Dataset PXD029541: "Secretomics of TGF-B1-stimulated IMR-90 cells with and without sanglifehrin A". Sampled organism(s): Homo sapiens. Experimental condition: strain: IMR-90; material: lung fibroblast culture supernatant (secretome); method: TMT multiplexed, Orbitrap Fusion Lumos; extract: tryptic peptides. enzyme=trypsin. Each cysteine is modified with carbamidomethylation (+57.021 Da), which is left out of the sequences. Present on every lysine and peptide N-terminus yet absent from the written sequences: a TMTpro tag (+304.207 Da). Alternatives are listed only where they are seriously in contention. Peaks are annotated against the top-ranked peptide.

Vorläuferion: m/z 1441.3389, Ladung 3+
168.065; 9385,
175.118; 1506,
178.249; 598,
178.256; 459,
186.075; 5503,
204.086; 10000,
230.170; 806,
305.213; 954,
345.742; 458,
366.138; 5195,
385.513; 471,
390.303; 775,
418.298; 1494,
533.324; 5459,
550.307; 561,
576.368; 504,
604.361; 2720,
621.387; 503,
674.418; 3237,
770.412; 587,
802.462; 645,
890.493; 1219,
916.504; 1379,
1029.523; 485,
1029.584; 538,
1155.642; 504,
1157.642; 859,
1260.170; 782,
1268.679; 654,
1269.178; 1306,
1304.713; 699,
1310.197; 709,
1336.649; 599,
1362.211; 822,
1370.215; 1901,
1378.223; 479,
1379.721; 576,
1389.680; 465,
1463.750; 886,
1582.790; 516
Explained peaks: 175.12: y1 +R | 674.42: y6 | 890.49: y8 +TD | 1379.72: y12 | 418.30: b1 +L | 533.32: b2 +D | 604.36: b3 +A | 802.46: b5 +PT | 916.50: b6 +N | 1029.58: b7 +L | 1157.64: b8 +Q | 1304.71: b9 +F | 390.30: a1 | 576.37: a3 | 168.07: HexNAc-2H2O oxonium | 186.08: HexNAc-H2O oxonium | 204.09: HexNAc oxonium | 366.14: HexHexNAc oxonium | 1268.68: Y0++ | 1370.22: Y1++ | 305.21: cleaved tag | 1269.18: Y0++ M+1
Call: LDAPTNLQFVN(+1784.63)ETDSTVLVR at M+1 (fairly confident, 90%)
Modified residues: an N-glycan of composition HexNAc4Hex6 on N11
Bond coverage: 11 of 19
Taxon: Homo sapiens
Neutral mass: 4320.995 Da (M+1 peak)
Residues the ladder does not order: P4-T5, V10-E12, T13-D14, S15-V19